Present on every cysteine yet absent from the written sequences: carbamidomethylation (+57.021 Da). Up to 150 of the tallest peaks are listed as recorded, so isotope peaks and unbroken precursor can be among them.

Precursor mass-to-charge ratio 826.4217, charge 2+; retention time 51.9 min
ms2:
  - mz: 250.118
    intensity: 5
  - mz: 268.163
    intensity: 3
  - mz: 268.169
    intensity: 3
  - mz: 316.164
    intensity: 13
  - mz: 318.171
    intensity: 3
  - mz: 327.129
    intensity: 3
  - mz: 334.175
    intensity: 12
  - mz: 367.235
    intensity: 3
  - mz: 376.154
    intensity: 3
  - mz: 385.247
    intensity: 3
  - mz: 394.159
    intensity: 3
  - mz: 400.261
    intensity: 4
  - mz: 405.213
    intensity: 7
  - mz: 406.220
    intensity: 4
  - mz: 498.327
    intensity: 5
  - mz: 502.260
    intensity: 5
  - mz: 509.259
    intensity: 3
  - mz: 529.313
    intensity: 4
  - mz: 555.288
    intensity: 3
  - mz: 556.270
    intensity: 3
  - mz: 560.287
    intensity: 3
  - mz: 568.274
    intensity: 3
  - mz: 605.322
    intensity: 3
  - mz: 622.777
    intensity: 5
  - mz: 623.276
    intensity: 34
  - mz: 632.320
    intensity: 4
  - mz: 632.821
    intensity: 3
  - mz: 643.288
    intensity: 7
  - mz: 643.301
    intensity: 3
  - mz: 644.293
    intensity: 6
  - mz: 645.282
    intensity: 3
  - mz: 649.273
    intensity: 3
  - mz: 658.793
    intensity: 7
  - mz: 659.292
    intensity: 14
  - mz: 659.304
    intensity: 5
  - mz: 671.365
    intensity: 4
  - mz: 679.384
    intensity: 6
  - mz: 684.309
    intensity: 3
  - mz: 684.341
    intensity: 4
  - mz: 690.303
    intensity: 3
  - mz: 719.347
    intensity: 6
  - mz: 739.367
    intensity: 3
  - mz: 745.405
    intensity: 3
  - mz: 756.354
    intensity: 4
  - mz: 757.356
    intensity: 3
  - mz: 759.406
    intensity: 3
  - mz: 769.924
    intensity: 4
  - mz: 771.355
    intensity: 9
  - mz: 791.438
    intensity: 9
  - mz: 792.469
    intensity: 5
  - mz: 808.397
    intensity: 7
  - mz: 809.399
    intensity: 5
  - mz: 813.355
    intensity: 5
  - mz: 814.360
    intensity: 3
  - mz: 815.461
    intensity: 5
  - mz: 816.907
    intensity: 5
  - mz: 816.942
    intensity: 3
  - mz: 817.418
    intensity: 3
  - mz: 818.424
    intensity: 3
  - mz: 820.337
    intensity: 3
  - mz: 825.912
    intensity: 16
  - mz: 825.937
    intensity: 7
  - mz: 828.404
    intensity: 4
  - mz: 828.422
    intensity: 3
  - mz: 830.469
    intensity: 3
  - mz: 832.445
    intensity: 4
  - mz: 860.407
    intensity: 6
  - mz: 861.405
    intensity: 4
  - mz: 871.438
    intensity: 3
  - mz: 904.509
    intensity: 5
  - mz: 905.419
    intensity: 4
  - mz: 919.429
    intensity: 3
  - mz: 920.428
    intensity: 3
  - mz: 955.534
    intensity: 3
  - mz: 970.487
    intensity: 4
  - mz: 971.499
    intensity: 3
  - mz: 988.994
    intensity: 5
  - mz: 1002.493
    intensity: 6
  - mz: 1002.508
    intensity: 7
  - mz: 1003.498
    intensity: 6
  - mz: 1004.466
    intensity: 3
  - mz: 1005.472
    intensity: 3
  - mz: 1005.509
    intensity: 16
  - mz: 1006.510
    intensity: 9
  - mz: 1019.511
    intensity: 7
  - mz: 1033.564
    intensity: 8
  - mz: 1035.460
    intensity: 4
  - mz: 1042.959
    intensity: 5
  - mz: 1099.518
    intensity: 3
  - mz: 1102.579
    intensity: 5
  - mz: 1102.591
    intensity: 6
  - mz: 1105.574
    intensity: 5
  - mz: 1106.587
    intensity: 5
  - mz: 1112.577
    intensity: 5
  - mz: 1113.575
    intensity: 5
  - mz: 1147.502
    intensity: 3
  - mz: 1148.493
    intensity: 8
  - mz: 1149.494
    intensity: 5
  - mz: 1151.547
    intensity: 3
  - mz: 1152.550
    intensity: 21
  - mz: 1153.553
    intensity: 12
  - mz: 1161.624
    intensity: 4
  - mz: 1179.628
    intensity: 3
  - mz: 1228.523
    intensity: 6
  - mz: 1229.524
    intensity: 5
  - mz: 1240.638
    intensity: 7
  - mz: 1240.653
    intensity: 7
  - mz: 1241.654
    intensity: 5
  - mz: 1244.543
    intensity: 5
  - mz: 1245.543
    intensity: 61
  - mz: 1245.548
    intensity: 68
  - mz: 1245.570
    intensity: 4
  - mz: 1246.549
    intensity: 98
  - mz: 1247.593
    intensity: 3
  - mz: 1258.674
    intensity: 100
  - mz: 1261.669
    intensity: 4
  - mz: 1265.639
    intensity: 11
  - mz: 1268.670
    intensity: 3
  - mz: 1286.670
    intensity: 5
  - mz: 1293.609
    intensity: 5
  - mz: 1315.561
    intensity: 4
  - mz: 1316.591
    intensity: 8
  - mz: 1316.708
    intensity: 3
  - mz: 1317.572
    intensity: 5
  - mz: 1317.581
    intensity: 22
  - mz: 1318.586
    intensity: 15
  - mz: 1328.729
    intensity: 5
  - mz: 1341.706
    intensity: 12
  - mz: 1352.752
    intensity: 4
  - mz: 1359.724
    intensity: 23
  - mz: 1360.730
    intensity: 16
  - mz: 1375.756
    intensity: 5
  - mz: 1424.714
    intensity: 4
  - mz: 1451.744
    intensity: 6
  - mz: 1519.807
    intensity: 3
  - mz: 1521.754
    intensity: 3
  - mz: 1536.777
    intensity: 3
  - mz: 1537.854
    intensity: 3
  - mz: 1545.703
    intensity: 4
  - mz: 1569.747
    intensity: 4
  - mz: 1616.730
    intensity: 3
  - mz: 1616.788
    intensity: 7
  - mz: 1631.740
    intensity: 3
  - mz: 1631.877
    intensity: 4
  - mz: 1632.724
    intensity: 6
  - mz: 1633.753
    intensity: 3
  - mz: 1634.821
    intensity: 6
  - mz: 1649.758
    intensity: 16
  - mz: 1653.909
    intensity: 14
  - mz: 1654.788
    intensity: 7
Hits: {"EYTPQEISAMILQ[Deamidated]K": "25%"}
Fragment ions:
y7	791.438
y9	1033.564
y10	1161.624
y11	1258.674
y12	1359.724
b3	394.159
y12-H2O	1341.706
y12-H2O(2+)	671.365
b3-H2O	376.154
y12+i	1360.730

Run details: Organism(s): Chryseobacterium nematophagum. Sample details: material: culture supernatant (secreted proteins); time: overnight culture; extract: TCA precipitation. The proteins underwent trypsin digestion. MS/MS acquired on timsTOF HT.